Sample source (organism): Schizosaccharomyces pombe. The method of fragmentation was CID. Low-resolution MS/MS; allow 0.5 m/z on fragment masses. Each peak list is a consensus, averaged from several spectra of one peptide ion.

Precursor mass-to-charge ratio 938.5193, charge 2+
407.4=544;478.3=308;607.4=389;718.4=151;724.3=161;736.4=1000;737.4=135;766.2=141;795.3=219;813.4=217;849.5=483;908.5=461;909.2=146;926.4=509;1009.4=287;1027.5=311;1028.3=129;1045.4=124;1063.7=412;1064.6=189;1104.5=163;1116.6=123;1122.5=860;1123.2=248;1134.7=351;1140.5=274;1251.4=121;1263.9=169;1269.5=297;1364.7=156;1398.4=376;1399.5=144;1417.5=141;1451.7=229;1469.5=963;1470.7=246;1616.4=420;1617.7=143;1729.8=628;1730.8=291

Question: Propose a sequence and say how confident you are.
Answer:
#1 DLVLATEALTLEEAFIK	secure, 99%

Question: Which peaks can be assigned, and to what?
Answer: 736.4: y6; 1469.5: b14; 1122.5: b11-H2O; 1729.8: b16; 407.4: y3; 926.4: b9; 849.5: y7; 908.5: b9-H2O; 1063.7: y9; 607.4: y5; 1134.7: y10; 1027.5: b10; 478.3: y4; 1269.5: b12; 1730.8: b16 iso1; 1009.4: b10-H2O; 1140.5: b11; 1470.7: b14 iso1; 1451.7: b14-H2O; 795.3: b8-H2O; 813.4: b8; 1064.6: y9 iso1; 1263.9: y11; 724.3: b7-H2O; 1364.7: y12; 718.4: y13++ or y6-H2O; 737.4: y6 iso1; 1028.3: b10 iso1; 1045.4: y9-H2O; 1116.6: y10-H2O